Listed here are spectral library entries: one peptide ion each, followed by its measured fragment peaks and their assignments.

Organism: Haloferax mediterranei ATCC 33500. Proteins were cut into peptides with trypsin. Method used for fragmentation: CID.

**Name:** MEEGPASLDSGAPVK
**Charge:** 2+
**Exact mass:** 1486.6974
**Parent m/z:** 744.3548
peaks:
mass=70.065;height=2586 "Imm-P"
mass=86.097;height=1457 "Imm-L/I"
mass=104.051;height=6842 "Imm-M"
mass=130.083;height=1328 "y1-17"
mass=147.111;height=4939 "y1"
mass=233.093;height=5405 "a2"
mass=259.095;height=2161
mass=260.034;height=4258
mass=261.088;height=9953 "b2"
mass=264.982;height=1738
mass=266.107;height=1657
mass=337.150;height=1875
mass=343.230;height=10000 "y3"
mass=355.165;height=1403
mass=390.133;height=5774 "b3"
mass=419.155;height=1395 "a4"
mass=447.147;height=2850 "b4"
mass=506.982;height=2471
mass=521.278;height=3879 "y11^2"
mass=521.772;height=1466
mass=549.786;height=2551 "y12^2"
mass=558.327;height=1786 "y6"
mass=593.248;height=1384
mass=614.317;height=4032 "y13^2"
mass=615.302;height=1853
mass=673.343;height=4037 "y7"
mass=678.838;height=2128 "y14^2"
mass=679.325;height=1439
mass=702.270;height=1718 "b7"
mass=712.110;height=1401
mass=746.357;height=1279
mass=786.431;height=2689 "y8"
mass=787.447;height=2458
mass=873.463;height=3563 "y9"
mass=1041.538;height=4361 "y11"
mass=1042.556;height=1547
mass=1043.556;height=1895
mass=1098.573;height=5255 "y12"
mass=1145.463;height=1614 "b12"
mass=1227.622;height=2866 "y13"
$$$$
Estimated confidence: 0.99

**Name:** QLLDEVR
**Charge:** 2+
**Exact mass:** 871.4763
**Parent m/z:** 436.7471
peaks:
mass=84.079;height=2319
mass=86.095;height=3032 "Imm-L/I"
mass=115.084;height=983
mass=157.129;height=773
mass=175.119;height=3054 "y1"
mass=183.109;height=837
mass=197.127;height=1060
mass=201.122;height=1763
mass=204.041;height=779
mass=214.156;height=2178 "a2"
mass=224.141;height=1103 "b2-18"
mass=225.121;height=828 "b2-17"
mass=229.121;height=1556
mass=242.146;height=809 "b2"
mass=274.185;height=1183 "y2"
mass=316.674;height=1089
mass=395.189;height=1151
mass=399.680;height=1149
mass=403.228;height=1238 "y3"
mass=412.162;height=1055
mass=420.823;height=779
mass=421.214;height=1018
mass=421.489;height=905
mass=425.178;height=1077
mass=426.487;height=990
mass=426.824;height=1234
mass=427.740;height=10000 "precursor-18^2"
mass=428.673;height=1151
mass=441.267;height=821
mass=453.236;height=895 "b4-17"
mass=501.231;height=832 "y4-17"
mass=518.256;height=3606 "y4"
mass=519.267;height=914
mass=523.209;height=804
mass=566.672;height=1132
mass=567.243;height=743
mass=570.647;height=797
mass=571.292;height=779
mass=631.343;height=2417 "y5"
mass=744.416;height=1166 "y6"
$$$$
Estimated confidence: 0.99